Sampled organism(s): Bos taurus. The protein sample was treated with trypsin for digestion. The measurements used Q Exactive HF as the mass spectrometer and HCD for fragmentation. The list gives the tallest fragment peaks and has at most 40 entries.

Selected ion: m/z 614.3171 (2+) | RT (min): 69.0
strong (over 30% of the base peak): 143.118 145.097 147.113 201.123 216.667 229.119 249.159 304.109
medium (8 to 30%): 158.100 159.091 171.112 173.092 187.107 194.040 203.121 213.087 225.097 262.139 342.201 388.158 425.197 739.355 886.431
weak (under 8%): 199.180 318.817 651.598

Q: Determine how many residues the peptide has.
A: Residues: 10.

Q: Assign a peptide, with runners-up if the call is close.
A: DLLFSQVYDK [high, 99%]

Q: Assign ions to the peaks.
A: y1 = 147.113, a2 = 201.123, b2 = 229.119, y2 = 262.139, b3 = 342.201, y3 = 425.197, y6 = 739.355, y7 = 886.431

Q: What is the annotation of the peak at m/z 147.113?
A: At m/z 147.113 the ion is y1, which denotes the last residue (K), charge 1+.

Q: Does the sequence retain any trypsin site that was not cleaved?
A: None present.

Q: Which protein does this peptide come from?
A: Vacuolar protein sorting-associated protein 8 homolog (VPS8, A0A3Q1MA47), residues 582 to 591.